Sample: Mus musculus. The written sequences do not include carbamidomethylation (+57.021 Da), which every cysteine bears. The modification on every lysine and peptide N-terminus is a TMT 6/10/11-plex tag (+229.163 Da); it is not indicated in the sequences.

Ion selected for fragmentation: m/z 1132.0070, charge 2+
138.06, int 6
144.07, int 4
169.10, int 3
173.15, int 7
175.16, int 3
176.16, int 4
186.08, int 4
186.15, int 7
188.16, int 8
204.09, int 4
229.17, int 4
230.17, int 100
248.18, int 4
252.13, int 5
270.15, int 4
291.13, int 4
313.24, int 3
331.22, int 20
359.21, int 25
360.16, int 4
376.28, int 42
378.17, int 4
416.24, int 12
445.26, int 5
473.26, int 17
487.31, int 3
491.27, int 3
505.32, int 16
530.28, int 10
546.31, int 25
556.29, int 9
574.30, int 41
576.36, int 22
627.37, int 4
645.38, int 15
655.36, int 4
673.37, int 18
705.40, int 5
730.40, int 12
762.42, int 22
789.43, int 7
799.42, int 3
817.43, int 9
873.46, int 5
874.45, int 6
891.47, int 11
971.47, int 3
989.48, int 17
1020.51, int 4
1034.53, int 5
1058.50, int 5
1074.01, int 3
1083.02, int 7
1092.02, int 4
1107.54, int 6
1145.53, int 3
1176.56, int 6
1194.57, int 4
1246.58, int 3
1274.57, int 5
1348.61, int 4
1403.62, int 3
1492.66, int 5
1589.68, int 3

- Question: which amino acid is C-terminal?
  That is lysine (K).

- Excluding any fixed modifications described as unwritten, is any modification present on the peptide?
  Affirmative: phosphorylation on S10.

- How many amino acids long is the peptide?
  Its length is 18 residues.

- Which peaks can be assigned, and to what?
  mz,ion
376.28,y1
505.32,y2
576.36,y3
705.40,y4
762.42,y5
891.47,y6
1020.51,y7
1107.54,y8
359.21,b1
416.24,b2
473.26,b3
574.30,b4
673.37,b5
730.40,b6
817.43,b7
874.45,b8
989.48,b9
487.31,y2-H2O
873.46,y6-H2O
1176.56,y9-H3PO4
1348.61,y11-H3PO4
1492.66,y13-H3PO4
556.29,b4-H2O
655.36,b5-H2O
799.42,b7-H2O
971.47,b9-H2O
1058.50,b10-H3PO4
1145.53,b11-H3PO4
1403.62,b13-H3PO4
1589.68,b15-H3PO4
331.22,a1
445.26,a3
546.31,a4
645.38,a5
789.43,a7
1083.02,parent-H3PO4++
230.17,cleaved tag

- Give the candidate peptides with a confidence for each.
  EGGTVGSGDS[+79.9663]SEEGEAEK (probable); EGGTVGSGDSS[+79.9663]EEGEAEK (outside chance)
Too few site-determining ions to place the modification firmly.

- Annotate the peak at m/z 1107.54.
  Ion: y8. m/z: 1107.54. Corresponds to the last 8 residues (SEEGEAEK), charge 1+.

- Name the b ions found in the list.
  b1, b2, b3, b4, b5, b6, b7, b8 and b9.

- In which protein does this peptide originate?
  HIRA-interacting protein 3 (Hirip3, Q8BLH7), residues 286 to 303.